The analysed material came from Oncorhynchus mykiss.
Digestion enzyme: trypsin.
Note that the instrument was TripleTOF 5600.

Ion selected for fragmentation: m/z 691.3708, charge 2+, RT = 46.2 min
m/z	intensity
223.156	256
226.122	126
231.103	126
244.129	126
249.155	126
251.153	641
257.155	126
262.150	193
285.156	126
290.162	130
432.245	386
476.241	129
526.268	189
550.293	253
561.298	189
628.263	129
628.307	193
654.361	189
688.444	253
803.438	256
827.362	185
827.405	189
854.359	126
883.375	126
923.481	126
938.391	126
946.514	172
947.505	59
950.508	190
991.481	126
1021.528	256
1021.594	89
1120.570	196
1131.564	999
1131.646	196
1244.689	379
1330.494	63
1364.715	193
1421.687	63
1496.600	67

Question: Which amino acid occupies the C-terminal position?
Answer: Lysine, written K.

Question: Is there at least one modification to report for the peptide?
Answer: No reportable modification.

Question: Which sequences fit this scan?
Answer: HLGELGLTEAVDK
Confidence: secure, 99%

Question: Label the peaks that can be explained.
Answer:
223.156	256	a(2)+
226.122	126	?
231.103	126	?
244.129	126	y(2)-H2O+
249.155	126	?
251.153	641	b(2)+
257.155	126	?
262.150	193	?
285.156	126	?
290.162	130	b(3)-H2O+
432.245	386	y(4)+
476.241	129	?
526.268	189	?
550.293	253	b(5)+
561.298	189	y(5)+
628.263	129	?
628.307	193	?
654.361	189	?
688.444	253	?
803.438	256	b(8)-H2O+
827.362	185	?
827.405	189	?
854.359	126	?
883.375	126	?
923.481	126	?
938.391	126	?
946.514	172	?
947.505	59	?
950.508	190	b(9)+
991.481	126	?
1021.528	256	b(10)+
1021.594	89	?
1120.570	196	?
1131.564	999	?
1131.646	196	?
1244.689	379	y(12)+
1330.494	63	?
1364.715	193	?
1421.687	63	?
1496.600	67	?

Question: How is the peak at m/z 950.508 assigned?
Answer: The peak at m/z 950.508 belongs to b(9)+, i.e. the first 9 residues (HLGELGLTE), charge 1+.